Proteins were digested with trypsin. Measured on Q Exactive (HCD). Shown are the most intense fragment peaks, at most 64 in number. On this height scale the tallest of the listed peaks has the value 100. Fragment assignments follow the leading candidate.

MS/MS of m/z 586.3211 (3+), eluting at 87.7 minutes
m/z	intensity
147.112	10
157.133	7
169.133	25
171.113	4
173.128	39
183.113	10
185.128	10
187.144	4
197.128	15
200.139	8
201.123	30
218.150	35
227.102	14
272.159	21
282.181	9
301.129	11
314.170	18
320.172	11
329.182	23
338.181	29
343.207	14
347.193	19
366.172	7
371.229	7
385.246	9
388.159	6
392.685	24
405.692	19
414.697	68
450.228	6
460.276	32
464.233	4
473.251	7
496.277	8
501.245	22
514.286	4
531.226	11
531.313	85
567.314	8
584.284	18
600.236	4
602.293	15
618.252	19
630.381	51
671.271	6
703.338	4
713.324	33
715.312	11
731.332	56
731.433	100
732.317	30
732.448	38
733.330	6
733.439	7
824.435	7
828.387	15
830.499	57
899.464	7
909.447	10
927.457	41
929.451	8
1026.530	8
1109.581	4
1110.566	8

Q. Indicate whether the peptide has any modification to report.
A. None to report.

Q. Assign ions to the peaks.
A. 147.112 y(1); 218.150 y(2); 347.193 y(3); 460.276 y(4); 531.313 y(5); 630.381 y(6); 731.433 y(7); 830.499 y(8); 201.123 b(2); 338.181 b(3); 501.245 b(4); 602.293 b(5); 731.332 b(6); 366.172 b(6)^2; 828.387 b(7); 414.697 b(7)^2; 927.457 b(8); 464.233 b(8)^2; 1026.530 b(9); 200.139 y(2)-H2O; 329.182 y(3)-H2O; 514.286 y(5)-NH3; 183.113 b(2)-H2O; 320.172 b(3)-H2O; 584.284 b(5)-H2O; 713.324 b(6)-H2O; 405.692 b(7)-H2O^2; 909.447 b(8)-H2O; 173.128 a(2); 473.251 a(4); 703.338 a(6); 899.464 a(8); 157.133 AL-CO internal; 169.133 PV-CO internal; 171.113 VA internal; 185.128 AL internal; 197.128 PV internal; 227.102 EP internal; 272.159 TVA internal; 301.129 HY internal; 314.170 ALE internal; 371.229 VTVA internal; 385.246 TVAL internal; 388.159 SHY internal

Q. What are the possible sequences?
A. ISHYTEPVVTVALEAK
Posterior probability: 0.99

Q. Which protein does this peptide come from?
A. Elongation factor 2 (fusA, R9T763, Methanomassiliicoccus intestinalis), residues 384 to 399; number of other genes with the same peptide: 1.

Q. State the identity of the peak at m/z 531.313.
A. What appears at m/z 531.313 is y(5), namely the last 5 residues (ALEAK), charge 1+.

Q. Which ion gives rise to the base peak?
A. mz=731.433; ion=y(7); description=the last 7 residues (TVALEAK), charge 1+